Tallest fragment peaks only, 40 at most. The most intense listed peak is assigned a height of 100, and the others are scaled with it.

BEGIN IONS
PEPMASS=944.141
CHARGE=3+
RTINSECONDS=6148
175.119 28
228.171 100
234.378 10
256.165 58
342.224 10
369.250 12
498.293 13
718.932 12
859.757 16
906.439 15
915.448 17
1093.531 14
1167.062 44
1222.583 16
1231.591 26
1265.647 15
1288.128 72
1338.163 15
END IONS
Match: [Carbamidomethyl]-VVIEFNKDQLEEFREAFELFDR
Estimated probability: 40%
Close rivals: something unlisted (60%)
Assignments:
| m/z | ion |
|---|---|
| 228.171 | a2 |
| 1288.128 | y20++ |
| 256.165 | b2 |
| 1167.062 | y18++ |
| 175.119 | y1 |
| 1231.591 | y19++ |
| 1222.583 | y19-H2O++ |
| 906.439 | y14-NH3++ |
| 1093.531 | y17++ |
| 498.293 | b4 |
| 369.250 | b3 |

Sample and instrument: Derived from Mus musculus. Sample details: material: soleus muscle fiber sarcoplasm, laser-microdissected; extract: tryptic digest. The digesting enzyme was trypsin. Measured on Q Exactive.